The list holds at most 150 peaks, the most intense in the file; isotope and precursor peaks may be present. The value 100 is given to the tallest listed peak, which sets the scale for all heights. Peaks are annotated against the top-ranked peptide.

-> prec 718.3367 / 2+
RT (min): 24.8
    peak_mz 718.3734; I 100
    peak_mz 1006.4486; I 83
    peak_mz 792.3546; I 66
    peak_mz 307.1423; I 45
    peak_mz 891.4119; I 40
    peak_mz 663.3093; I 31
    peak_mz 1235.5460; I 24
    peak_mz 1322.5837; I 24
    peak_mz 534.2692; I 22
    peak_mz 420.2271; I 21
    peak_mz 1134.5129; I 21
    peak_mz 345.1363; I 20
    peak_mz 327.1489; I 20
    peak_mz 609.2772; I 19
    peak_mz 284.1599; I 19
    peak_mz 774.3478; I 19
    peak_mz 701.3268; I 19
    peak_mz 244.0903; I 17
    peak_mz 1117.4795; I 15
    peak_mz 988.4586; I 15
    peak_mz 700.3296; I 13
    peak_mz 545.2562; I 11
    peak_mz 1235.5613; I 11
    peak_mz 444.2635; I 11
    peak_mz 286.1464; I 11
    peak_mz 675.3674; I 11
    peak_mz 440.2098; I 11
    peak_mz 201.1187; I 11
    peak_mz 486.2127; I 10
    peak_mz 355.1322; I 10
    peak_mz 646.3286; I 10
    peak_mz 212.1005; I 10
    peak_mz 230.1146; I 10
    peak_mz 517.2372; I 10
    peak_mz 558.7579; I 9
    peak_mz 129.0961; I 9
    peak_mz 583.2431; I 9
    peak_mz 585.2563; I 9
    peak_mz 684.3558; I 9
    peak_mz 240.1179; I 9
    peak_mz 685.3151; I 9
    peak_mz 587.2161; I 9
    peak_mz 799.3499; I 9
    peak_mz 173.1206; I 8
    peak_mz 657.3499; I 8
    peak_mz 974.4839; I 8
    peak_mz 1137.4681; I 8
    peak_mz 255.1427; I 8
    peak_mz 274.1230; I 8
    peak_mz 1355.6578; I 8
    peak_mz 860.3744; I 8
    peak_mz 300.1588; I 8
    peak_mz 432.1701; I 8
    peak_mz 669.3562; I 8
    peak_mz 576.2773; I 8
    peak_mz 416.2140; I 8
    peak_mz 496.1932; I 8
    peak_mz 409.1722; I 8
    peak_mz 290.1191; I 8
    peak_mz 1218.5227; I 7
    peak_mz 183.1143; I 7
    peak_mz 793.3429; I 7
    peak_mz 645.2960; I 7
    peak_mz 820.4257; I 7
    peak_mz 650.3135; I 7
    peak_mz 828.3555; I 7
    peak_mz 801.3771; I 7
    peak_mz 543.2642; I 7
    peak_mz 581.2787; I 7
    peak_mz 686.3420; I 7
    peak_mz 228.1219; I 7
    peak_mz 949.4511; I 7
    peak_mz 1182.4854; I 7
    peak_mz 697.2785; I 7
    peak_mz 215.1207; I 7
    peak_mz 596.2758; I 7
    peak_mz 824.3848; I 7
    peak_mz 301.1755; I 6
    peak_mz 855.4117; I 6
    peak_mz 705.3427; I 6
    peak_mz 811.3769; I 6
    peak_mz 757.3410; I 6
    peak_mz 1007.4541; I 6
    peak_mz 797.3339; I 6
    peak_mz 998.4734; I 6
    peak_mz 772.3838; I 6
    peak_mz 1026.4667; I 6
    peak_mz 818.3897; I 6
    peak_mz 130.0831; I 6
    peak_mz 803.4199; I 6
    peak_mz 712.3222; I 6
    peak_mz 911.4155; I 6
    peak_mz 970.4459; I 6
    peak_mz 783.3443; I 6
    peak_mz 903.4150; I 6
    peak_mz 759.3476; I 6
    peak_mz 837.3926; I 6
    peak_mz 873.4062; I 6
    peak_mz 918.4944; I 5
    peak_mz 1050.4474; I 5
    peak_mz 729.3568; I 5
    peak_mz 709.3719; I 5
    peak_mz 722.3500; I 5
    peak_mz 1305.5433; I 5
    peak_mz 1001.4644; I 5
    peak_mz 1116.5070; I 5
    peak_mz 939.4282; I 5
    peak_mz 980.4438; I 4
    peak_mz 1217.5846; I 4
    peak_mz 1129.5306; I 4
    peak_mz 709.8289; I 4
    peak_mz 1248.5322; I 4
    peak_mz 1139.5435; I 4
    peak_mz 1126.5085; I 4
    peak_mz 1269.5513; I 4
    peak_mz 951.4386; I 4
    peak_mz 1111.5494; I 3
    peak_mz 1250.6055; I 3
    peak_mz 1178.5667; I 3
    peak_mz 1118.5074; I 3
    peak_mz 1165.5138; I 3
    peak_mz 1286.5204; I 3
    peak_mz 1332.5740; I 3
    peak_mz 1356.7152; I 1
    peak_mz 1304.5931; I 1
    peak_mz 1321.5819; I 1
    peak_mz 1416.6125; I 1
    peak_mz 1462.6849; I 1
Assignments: 307.14 y2 +C[Carbamidomethyl]K | 420.23 y3 +I | 534.27 y4 +N | 663.31 y5 +E | 792.35 y6 +E | 891.41 y7 +V | 1006.45 y8 +D | 1134.51 y9 +Q | 1235.56 y10 +T | 1322.58 y11 +S | 545.26 b5 | 1129.53 b10 | 290.12 y2-NH3 | 517.24 y4-NH3 | 645.30 y5-H2O | 774.35 y6-H2O | 873.41 y7-H2O | 1116.51 y9-H2O | 1117.48 y9-NH3 | 558.76 y9-H2O++ | 1218.52 y10-NH3 | 609.28 y10-H2O++ | 183.11 b2-H2O | 284.16 b3-H2O | 709.83 precursor-NH3++ | 212.10 int. TQ-H2O | 230.11 int. TQ | 244.09 int. QD | 274.12 int. IC[Carbamidomethyl] | 432.17 int. STQD | 1007.45 y8 M+1
Putative peptide: ISTQDVEENIC[Carbamidomethyl]K [secure, 99%]
PTMs: carbamidomethylation on C11 | Chemical formula: C58H98N16O24S | Calculated monoisotopic mass: 1434.6661 Da | Precursor error: -5.0 ppm | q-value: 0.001

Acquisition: Experimental condition: material: purified virions; extract: phosphopeptide enrichment (IMAC). Protease for the digest: trypsin. MS instrument: TripleTOF 5600.